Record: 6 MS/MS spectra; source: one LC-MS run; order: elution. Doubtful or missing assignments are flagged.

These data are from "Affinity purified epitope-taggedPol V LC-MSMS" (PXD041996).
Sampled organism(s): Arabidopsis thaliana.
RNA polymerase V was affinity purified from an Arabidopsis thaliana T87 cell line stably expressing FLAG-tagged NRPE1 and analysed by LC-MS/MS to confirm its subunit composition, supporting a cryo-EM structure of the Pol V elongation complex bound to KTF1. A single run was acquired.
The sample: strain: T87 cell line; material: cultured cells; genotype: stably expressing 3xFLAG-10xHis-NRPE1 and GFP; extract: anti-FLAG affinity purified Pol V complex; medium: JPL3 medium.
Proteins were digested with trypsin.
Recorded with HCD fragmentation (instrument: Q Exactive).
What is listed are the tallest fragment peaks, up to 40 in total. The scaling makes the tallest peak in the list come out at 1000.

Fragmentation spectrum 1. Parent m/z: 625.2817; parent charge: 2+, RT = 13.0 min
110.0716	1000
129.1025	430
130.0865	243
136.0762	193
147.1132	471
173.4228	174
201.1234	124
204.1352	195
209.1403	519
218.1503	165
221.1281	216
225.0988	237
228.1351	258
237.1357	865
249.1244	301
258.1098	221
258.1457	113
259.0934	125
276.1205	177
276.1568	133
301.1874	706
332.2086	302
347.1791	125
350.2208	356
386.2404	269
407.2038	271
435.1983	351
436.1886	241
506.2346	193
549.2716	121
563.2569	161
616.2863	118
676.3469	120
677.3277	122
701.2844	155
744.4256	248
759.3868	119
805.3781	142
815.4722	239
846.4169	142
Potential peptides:
1) HSEFAELC[+57.0215]EK - almost certain
Mods: carbamidomethylation on C8 | Molecular formula: C53H80N14O19S | Error: +3.5 ppm | Bond coverage: 5 of 9 | Precursor neutral mass: 1248.549 Da | Residues the ladder does not order: H1-S2, E3-E6
Assigned peaks:
110.0716	1000 [immonium H]
129.1025	430 [y1-H2O]
130.0865	243 [y1-NH3]
136.0762	193 [n/a]
147.1132	471 [y1]
173.4228	174 [n/a]
201.1234	124 [n/a]
204.1352	195 [n/a]
209.1403	519 [n/a]
218.1503	165 [n/a]
221.1281	216 [n/a]
225.0988	237 [b2]
228.1351	258 [n/a]
237.1357	865 [n/a]
249.1244	301 [n/a]
258.1098	221 [n/a]
258.1457	113 [y2-H2O]
259.0934	125 [n/a]
276.1205	177 [n/a]
276.1568	133 [y2]
301.1874	706 [n/a]
332.2086	302 [n/a]
347.1791	125 [n/a]
350.2208	356 [n/a]
386.2404	269 [n/a]
407.2038	271 [n/a]
435.1983	351 [n/a]
436.1886	241 [y3]
506.2346	193 [n/a]
549.2716	121 [y4]
563.2569	161 [n/a]
616.2863	118 [n/a]
676.3469	120 [n/a]
677.3277	122 [n/a]
701.2844	155 [b6]
744.4256	248 [n/a]
759.3868	119 [n/a]
805.3781	142 [n/a]
815.4722	239 [n/a]
846.4169	142 [n/a]

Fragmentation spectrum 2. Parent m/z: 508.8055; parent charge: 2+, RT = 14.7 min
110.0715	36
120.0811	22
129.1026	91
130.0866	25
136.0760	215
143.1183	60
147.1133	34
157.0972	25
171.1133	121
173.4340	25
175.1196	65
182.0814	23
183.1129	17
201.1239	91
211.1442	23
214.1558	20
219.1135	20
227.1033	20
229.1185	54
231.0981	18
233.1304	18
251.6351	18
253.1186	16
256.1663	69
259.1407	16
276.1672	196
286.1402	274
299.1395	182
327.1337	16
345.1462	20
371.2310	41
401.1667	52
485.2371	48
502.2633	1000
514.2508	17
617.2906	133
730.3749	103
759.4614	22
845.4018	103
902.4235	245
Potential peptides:
1) KETVLDLAK - more likely than not
Precursor neutral mass: 1015.596 Da
Assigned peaks:
110.0715	36 [n/a]
120.0811	22 [n/a]
129.1026	91 [y1-H2O]
130.0866	25 [y1-NH3]
136.0760	215 [n/a]
143.1183	60 [n/a]
147.1133	34 [y1]
157.0972	25 [n/a]
171.1133	121 [n/a]
173.4340	25 [n/a]
175.1196	65 [n/a]
182.0814	23 [n/a]
183.1129	17 [n/a]
201.1239	91 [y2-NH3]
211.1442	23 [n/a]
214.1558	20 [n/a]
219.1135	20 [n/a]
227.1033	20 [n/a]
229.1185	54 [n/a]
231.0981	18 [n/a]
233.1304	18 [n/a]
251.6351	18 [n/a]
253.1186	16 [n/a]
256.1663	69 [n/a]
259.1407	16 [n/a]
276.1672	196 [n/a]
286.1402	274 [n/a]
299.1395	182 [n/a]
327.1337	16 [n/a]
345.1462	20 [n/a]
371.2310	41 [y7-H2O++]
401.1667	52 [n/a]
485.2371	48 [n/a]
502.2633	1000 [n/a]
514.2508	17 [n/a]
617.2906	133 [n/a]
730.3749	103 [n/a]
759.4614	22 [y7]
845.4018	103 [n/a]
902.4235	245 [n/a]
Likely interfering peptide: LGDLDPETR [z=2] - b2 171.1133, y1 175.1196, y2 276.1672, b3 286.1402, y4 502.2633, b5 514.2508, y5 617.2906, y6 730.3749, y7 845.4018, y8 902.4235

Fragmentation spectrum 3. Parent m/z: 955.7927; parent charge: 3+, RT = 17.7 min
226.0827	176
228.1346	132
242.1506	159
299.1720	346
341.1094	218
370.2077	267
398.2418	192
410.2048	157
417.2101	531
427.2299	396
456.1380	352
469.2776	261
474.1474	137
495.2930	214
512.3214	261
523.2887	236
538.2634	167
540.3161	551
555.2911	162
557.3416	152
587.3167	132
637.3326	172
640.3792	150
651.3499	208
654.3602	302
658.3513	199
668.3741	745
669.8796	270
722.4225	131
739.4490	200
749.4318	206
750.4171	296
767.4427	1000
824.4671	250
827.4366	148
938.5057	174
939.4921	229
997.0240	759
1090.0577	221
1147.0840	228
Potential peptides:
1) ENDDVNGEPIEAEDKVETEPVQRPR - highly likely
Mods: none | Molecular formula: C118H189N35O48 | Error: +4.8 ppm | Bond coverage: 6 of 24 | Precursor neutral mass: 2864.356 Da | Residues the ladder does not order: E1-D4, G7-E8, P9-E11, A12-D14, K15-R25
Assigned peaks:
226.0827	176 [b2-H2O]
228.1346	132 [n/a]
242.1506	159 [n/a]
299.1720	346 [n/a]
341.1094	218 [b3-H2O]
370.2077	267 [n/a]
398.2418	192 [n/a]
410.2048	157 [n/a]
417.2101	531 [n/a]
427.2299	396 [n/a]
456.1380	352 [b4-H2O]
469.2776	261 [n/a]
474.1474	137 [b4]
495.2930	214 [n/a]
512.3214	261 [n/a]
523.2887	236 [n/a]
538.2634	167 [n/a]
540.3161	551 [n/a]
555.2911	162 [n/a]
557.3416	152 [n/a]
587.3167	132 [n/a]
637.3326	172 [n/a]
640.3792	150 [n/a]
651.3499	208 [n/a]
654.3602	302 [n/a]
658.3513	199 [n/a]
668.3741	745 [n/a]
669.8796	270 [y11++]
722.4225	131 [n/a]
739.4490	200 [n/a]
749.4318	206 [n/a]
750.4171	296 [n/a]
767.4427	1000 [n/a]
824.4671	250 [n/a]
827.4366	148 [y14++]
938.5057	174 [n/a]
939.4921	229 [y16-H2O++]
997.0240	759 [y17++]
1090.0577	221 [y19++]
1147.0840	228 [y20++]

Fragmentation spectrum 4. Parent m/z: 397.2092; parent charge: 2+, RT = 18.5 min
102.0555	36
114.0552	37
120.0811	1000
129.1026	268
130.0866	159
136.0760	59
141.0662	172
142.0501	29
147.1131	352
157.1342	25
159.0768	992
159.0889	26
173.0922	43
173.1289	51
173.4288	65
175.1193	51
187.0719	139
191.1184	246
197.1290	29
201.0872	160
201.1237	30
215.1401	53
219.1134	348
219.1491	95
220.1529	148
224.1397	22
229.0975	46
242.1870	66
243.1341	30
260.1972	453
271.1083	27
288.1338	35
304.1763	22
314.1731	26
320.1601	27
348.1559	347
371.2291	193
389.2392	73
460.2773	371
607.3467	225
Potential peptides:
1) DAFAELK - almost certain
Mods: none | Molecular formula: C36H56N8O12 | Error: +2.6 ppm | Bond coverage: 5 of 6 | Precursor neutral mass: 792.404 Da | Residues the ladder does not order: D1-A2
Assigned peaks:
102.0555	36 [immonium E]
114.0552	37 [n/a]
120.0811	1000 [immonium F]
129.1026	268 [y1-H2O]
130.0866	159 [y1-NH3]
136.0760	59 [n/a]
141.0662	172 [n/a]
142.0501	29 [n/a]
147.1131	352 [y1]
157.1342	25 [n/a]
159.0768	992 [a2]
159.0889	26 [n/a]
173.0922	43 [int. AE-CO]
173.1289	51 [n/a]
173.4288	65 [n/a]
175.1193	51 [n/a]
187.0719	139 [b2]
191.1184	246 [int. AF-CO]
197.1290	29 [n/a]
201.0872	160 [int. AE]
201.1237	30 [n/a]
215.1401	53 [int. EL-CO]
219.1134	348 [int. AF]
219.1491	95 [n/a]
220.1529	148 [n/a]
224.1397	22 [n/a]
229.0975	46 [n/a]
242.1870	66 [y2-H2O]
243.1341	30 [int. EL]
260.1972	453 [y2]
271.1083	27 [n/a]
288.1338	35 [n/a]
304.1763	22 [y5++]
314.1731	26 [int. AEL]
320.1601	27 [n/a]
348.1559	347 [int. FAE]
371.2291	193 [y3-H2O]
389.2392	73 [y3]
460.2773	371 [y4]
607.3467	225 [y5]

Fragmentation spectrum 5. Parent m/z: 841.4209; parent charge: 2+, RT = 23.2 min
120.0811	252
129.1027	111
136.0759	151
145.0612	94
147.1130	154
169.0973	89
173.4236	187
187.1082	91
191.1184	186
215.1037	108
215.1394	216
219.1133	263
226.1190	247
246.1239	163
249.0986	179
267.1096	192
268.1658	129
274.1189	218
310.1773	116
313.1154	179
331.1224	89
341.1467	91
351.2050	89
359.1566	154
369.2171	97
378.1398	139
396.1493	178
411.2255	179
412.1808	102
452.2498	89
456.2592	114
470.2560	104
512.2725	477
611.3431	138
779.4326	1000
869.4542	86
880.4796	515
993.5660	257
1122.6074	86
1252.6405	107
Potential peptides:
1) EHELEDEDVVQIVK - about even
Precursor neutral mass: 1680.827 Da
Assigned peaks:
120.0811	252 [n/a]
129.1027	111 [y1-H2O]
136.0759	151 [n/a]
145.0612	94 [n/a]
147.1130	154 [y1]
169.0973	89 [n/a]
173.4236	187 [n/a]
187.1082	91 [n/a]
191.1184	186 [n/a]
215.1037	108 [n/a]
215.1394	216 [n/a]
219.1133	263 [n/a]
226.1190	247 [n/a]
246.1239	163 [n/a]
249.0986	179 [b2-H2O]
267.1096	192 [b2]
268.1658	129 [n/a]
274.1189	218 [n/a]
310.1773	116 [n/a]
313.1154	179 [n/a]
331.1224	89 [n/a]
341.1467	91 [n/a]
351.2050	89 [n/a]
359.1566	154 [n/a]
369.2171	97 [n/a]
378.1398	139 [b3-H2O]
396.1493	178 [b3]
411.2255	179 [n/a]
412.1808	102 [n/a]
452.2498	89 [n/a]
456.2592	114 [y8-H2O++]
470.2560	104 [n/a]
512.2725	477 [n/a]
611.3431	138 [n/a]
779.4326	1000 [n/a]
869.4542	86 [n/a]
880.4796	515 [n/a]
993.5660	257 [n/a]
1122.6074	86 [n/a]
1252.6405	107 [n/a]

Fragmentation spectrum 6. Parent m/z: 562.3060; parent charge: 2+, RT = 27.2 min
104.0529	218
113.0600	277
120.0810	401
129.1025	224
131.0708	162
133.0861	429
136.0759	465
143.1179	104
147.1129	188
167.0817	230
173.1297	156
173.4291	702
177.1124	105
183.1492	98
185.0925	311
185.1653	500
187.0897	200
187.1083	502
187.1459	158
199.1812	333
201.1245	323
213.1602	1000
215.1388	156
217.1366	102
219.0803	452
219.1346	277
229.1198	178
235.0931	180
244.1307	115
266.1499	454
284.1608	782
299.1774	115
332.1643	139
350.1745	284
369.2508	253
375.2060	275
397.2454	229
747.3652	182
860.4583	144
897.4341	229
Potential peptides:
1) LIDLSSFSNK - about even
Precursor neutral mass: 1122.597 Da
Assigned peaks:
104.0529	218 [n/a]
113.0600	277 [n/a]
120.0810	401 [immonium F]
129.1025	224 [y1-H2O]
131.0708	162 [n/a]
133.0861	429 [n/a]
136.0759	465 [n/a]
143.1179	104 [n/a]
147.1129	188 [y1]
167.0817	230 [n/a]
173.1297	156 [n/a]
173.4291	702 [n/a]
177.1124	105 [n/a]
183.1492	98 [n/a]
185.0925	311 [n/a]
185.1653	500 [n/a]
187.0897	200 [n/a]
187.1083	502 [n/a]
187.1459	158 [n/a]
199.1812	333 [a2]
201.1245	323 [n/a]
213.1602	1000 [n/a]
215.1388	156 [n/a]
217.1366	102 [n/a]
219.0803	452 [n/a]
219.1346	277 [n/a]
229.1198	178 [n/a]
235.0931	180 [n/a]
244.1307	115 [y2-NH3]
266.1499	454 [n/a]
284.1608	782 [n/a]
299.1774	115 [n/a]
332.1643	139 [n/a]
350.1745	284 [n/a]
369.2508	253 [n/a]
375.2060	275 [n/a]
397.2454	229 [n/a]
747.3652	182 [n/a]
860.4583	144 [n/a]
897.4341	229 [y8]